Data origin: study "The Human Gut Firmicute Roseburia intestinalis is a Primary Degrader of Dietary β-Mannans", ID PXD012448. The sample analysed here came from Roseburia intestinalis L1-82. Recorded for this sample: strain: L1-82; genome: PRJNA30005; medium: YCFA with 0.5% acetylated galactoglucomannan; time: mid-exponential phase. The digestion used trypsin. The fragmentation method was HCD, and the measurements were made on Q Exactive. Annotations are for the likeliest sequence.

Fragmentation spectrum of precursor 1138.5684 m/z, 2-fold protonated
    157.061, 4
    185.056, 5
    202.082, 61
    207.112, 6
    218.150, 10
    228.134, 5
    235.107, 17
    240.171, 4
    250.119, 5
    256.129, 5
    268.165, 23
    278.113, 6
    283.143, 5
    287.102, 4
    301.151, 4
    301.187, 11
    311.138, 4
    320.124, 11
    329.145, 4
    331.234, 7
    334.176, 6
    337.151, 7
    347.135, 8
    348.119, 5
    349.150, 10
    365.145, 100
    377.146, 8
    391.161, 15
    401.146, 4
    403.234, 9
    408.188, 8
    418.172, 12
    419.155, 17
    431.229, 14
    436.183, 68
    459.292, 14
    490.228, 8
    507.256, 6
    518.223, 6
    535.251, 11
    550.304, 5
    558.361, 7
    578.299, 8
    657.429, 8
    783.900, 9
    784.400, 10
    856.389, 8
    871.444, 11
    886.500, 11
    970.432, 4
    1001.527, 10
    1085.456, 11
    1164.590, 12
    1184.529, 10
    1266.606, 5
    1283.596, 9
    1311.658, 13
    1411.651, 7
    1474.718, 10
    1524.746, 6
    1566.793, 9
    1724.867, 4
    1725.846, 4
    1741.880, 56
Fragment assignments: 218.150 y2, 331.234 y3, 459.292 y4, 558.361 y5, 657.429 y6, 886.500 y8, 1001.527 y9, 1164.590 y10, 1311.658 y11, 1474.718 y12, 1741.880 y15, 871.444 y15²⁺, 202.082 b2, 365.145 b3, 436.183 b4, 535.251 b5, 1724.867 y15-NH3, 185.056 b2-NH3, 347.135 b3-H2O, 348.119 b3-NH3, 418.172 b4-H2O, 419.155 b4-NH3, 518.223 b5-NH3, 784.400 b8-H2O, 337.151 a3, 408.188 a4, 507.256 a5, 207.112 internal-YA-CO, 228.134 internal-VQ, 235.107 internal-YA, 250.119 internal-NY-CO, 268.165 internal-AVP, 278.113 internal-NY, 283.143 internal-YF-CO, 311.138 internal-YF, 329.145 internal-NDV, 334.176 internal-YAV, 349.150 internal-NYA, 431.229 internal-YAVP, 578.299 internal-PGLYF
Call: SNYAVPGLYFYDNDVVQIAK (99%)
Monoisotopic mass: 2275.1161 Da
Protein: Glucose-1-phosphate thymidylyltransferase (rfbA, C7G9J9)
Protein's organism: Roseburia intestinalis
Measured neutral mass: 2275.122 Da
Order not fixed by the main ion series: S1-N2, P6-L8, N13-D14, A19-K20